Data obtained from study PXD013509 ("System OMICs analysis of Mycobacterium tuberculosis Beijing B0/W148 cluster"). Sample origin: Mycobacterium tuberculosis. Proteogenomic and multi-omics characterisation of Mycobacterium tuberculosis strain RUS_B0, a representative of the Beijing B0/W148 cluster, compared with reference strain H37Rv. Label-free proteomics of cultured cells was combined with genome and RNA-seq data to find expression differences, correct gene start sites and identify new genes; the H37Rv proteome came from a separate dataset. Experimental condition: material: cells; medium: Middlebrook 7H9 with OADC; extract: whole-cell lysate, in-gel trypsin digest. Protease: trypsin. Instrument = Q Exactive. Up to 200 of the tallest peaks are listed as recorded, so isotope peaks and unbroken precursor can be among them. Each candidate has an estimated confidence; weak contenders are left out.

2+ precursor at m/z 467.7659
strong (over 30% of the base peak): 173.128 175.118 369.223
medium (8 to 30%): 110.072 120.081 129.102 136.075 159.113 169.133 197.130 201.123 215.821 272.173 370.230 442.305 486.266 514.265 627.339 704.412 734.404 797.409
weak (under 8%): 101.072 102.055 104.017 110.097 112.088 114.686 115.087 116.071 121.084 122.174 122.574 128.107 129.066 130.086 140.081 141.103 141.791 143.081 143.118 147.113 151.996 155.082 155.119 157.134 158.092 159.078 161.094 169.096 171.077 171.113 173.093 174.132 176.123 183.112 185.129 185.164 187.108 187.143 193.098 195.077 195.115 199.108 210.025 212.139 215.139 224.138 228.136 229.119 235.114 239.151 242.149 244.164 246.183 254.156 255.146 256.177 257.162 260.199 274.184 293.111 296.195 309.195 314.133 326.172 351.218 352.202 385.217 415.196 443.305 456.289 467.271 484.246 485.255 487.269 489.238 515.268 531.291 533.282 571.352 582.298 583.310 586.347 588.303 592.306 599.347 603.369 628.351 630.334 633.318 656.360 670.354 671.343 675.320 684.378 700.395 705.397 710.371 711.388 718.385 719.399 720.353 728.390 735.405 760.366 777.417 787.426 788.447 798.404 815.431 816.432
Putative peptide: TVYEPVVK - 0.98
Modified residues: none
Chemical formula: C44H71N9O13
Error: +0.1 ppm
Intensity explained: 25%
Protein match: Elongation factor 4 (lepA, P9WK97)
Location: 447-454
Taxon: Mycobacterium tuberculosis
Interpreted peaks: 173.128 -> a2; 129.102 -> y1-H2O; 442.305 -> y4; 201.123 -> b2; 734.404 -> y6; 136.075 -> imm Y; 147.113 -> y1; 174.132 -> a2 13C; 246.183 -> y2; 296.195 -> internal PVV; 735.405 -> y6 13C; 130.086 -> y1-NH3; 102.055 -> imm E; 443.305 -> y4 13C; 326.172 -> internal EPV; 489.238 -> internal VYEP; 671.343 -> b6-H2O; 183.112 -> b2-H2O; 571.352 -> y5